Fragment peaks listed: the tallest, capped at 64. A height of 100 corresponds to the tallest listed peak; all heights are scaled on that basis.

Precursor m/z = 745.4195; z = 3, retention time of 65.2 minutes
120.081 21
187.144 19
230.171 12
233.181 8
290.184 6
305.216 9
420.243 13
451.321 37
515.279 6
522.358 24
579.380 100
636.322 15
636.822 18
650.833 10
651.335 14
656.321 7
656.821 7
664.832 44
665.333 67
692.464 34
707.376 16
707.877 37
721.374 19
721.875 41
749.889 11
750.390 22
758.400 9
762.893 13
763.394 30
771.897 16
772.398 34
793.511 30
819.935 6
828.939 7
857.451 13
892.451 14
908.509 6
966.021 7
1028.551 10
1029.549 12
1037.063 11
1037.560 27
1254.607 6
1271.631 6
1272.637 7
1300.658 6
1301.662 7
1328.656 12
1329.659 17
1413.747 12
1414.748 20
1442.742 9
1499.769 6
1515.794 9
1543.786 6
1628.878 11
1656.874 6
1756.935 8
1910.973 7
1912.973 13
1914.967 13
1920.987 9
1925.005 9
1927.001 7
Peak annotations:
| m/z | ion |
|---|---|
| 451.32 | y1 +K[TMTpro] |
| 522.36 | y2 +A |
| 579.38 | y3 +G |
| 692.46 | y4 +L |
| 793.51 | y5 +T |
| 420.24 | b1 +[TMTpro]-D |
| 1271.63 | b8 |
| 636.32 | b8++ |
| 1328.66 | b9 +G |
| 664.83 | b9++ |
| 721.37 | b10++ +L |
| 771.90 | b11++ +T |
| 1254.61 | b8-NH3 |
| 656.32 | b9-NH3++ |
| 762.89 | b11-H2O++ |
| 1300.66 | a9 |
| 120.08 | imm F |
| 305.22 | intact tag |
| 636.82 | b8++ isotope |
| 656.82 | b9-NH3++ isotope |
| 665.33 | b9++ isotope |
| 1272.64 | b8 isotope |
| 1301.66 | a9 isotope |
| 1329.66 | b9 isotope |
Candidates, best first:
1) [TMTpro]-DREGFFTNGLTLGAK[TMTpro]	0.99
Modified residues: a TMTpro tag on the N-terminus and a TMTpro tag on K15 | Molecular formula: C88[13C]14H162N22[15N]4O29 | Share of listed intensity explained: 50% | Bonds covered: 8 of 14 | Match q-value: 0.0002 | Protein's organism: Homo sapiens | Observed mass: 2233.237 Da

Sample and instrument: Species: Homo sapiens. Sample details: material: cells. Enzyme used for proteolysis: trypsin. Tandem mass spectra were obtained by HCD.